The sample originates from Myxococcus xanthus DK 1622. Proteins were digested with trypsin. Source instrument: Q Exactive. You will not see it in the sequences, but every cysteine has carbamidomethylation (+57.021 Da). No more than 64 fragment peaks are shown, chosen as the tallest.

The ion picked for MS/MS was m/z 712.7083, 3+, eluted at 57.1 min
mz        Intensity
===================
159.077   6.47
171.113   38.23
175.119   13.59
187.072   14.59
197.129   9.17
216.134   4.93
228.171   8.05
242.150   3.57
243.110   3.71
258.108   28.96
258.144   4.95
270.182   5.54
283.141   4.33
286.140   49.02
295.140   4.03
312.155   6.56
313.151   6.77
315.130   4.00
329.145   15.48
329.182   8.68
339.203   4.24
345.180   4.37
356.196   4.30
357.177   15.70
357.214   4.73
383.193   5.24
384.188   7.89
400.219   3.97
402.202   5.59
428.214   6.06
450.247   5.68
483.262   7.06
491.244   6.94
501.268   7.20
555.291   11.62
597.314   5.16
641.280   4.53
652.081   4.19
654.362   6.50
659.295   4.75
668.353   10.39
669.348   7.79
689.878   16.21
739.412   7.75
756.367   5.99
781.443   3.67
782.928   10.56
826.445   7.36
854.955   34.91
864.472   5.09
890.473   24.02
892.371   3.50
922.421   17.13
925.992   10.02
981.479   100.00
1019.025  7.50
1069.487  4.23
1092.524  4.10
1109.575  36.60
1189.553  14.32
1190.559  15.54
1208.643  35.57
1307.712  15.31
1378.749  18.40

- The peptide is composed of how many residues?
  21 residues in total.

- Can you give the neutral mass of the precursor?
  2135.103 Da, the result of (m/z minus 1.00728) times 3.

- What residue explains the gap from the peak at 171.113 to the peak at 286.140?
  The spacing comes out at 115.027. That corresponds to aspartate (D), residue mass 115.027.

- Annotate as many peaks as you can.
  y1 +R = 175.119; y6 = 756.367; y8 +PQ = 981.479; y8(2+) = 491.244; y9 +K = 1109.575; y9(2+) = 555.291; y10 +V = 1208.643; y11 +V = 1307.712; y11(2+) = 654.362; y12 +A = 1378.749; y12(2+) = 689.878; y13(2+) +V = 739.412; y14(2+) +S = 782.928; y15(2+) +S = 826.445; y16(2+) +G = 854.955; y17(2+) +A = 890.473; y18(2+) +A = 925.992; y20(2+) +AD = 1019.025; b2 +VA = 171.113; b3 +D = 286.140; b4 +A = 357.177; b5 +A = 428.214; b8 +GSS = 659.295; a3 = 258.144; a4 = 329.182; a5 = 400.219; int. SA = 159.077; int. AD = 187.072; int. VK = 228.171; int. ADA = 258.108; int. VAV = 270.182; int. PQS-H2O = 295.140; int. PQS = 313.151; int. DAAG = 315.130; int. ADAA = 329.145; int. SSVA = 345.180; int. SVAV = 357.214; int. PQSA = 384.188

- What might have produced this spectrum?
  VADAAGSSVAVVKPQSAFFER
Match probability: 99%
Another precursor seems to contribute: GNALFPQCGFSAR, 2+, precursor 712.84. Ions: b3 = 243.110; b4 = 356.196; y8 = 922.421; y9 = 1069.487